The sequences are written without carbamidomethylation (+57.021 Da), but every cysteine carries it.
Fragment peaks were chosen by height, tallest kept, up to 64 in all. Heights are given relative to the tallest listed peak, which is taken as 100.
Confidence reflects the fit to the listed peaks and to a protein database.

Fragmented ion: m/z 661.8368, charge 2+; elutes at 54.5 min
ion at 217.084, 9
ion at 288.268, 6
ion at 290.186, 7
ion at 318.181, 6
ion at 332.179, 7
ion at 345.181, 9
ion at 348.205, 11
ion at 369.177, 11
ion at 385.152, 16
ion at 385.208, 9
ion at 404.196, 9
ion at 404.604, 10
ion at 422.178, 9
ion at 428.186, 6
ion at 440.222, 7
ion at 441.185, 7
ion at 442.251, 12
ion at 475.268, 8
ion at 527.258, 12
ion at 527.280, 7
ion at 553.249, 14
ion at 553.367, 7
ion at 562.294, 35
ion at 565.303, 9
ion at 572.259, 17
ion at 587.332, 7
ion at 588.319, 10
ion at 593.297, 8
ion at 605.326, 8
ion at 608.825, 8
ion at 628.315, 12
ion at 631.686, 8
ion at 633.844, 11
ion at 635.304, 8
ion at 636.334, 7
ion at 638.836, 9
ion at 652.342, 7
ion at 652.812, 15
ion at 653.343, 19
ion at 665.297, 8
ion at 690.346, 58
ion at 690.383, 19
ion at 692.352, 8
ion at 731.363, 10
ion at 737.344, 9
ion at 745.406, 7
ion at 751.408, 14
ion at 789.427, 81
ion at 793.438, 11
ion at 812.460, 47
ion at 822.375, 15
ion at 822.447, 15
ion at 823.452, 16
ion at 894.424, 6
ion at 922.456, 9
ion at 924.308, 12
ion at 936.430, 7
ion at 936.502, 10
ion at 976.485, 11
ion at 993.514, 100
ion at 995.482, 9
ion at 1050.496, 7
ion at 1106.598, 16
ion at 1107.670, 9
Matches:
1. SELGFVQSQTAR | confident
Theoretical neutral mass: 1321.6626 Da | Mass error: -2.7 ppm | Share of listed intensity explained: 38% | From protein: Myosin-51 (myo51, O74805) | Precursor neutral mass: 1321.659 Da | Order not fixed by the main ion series: S1-E2, T10-R12
Explained peaks:
475.268	y4
562.294	y5
690.346	y6
789.427	y7
936.502	y8
993.514	y9
1106.598	y10
217.084	b2
976.485	b9
369.177	b4-H2O
318.181	internal-LGF

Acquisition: Sample organism: Schizosaccharomyces pombe 927. Anti-cMyc immunoprecipitation from mitochondria (Mg2+), short SDS-PAGE migration, Coomassie staining, in-gel trypsin digestion; nanoElute C18 Aurora column 100 min gradient, timsTOF Pro PASEF DDA, m/z 100-1700. Sample details: material: mitochondria; extract: anti-cMyc immunoprecipitate. For digestion, trypsin was used. The instrument in this experiment was timsTOF Pro.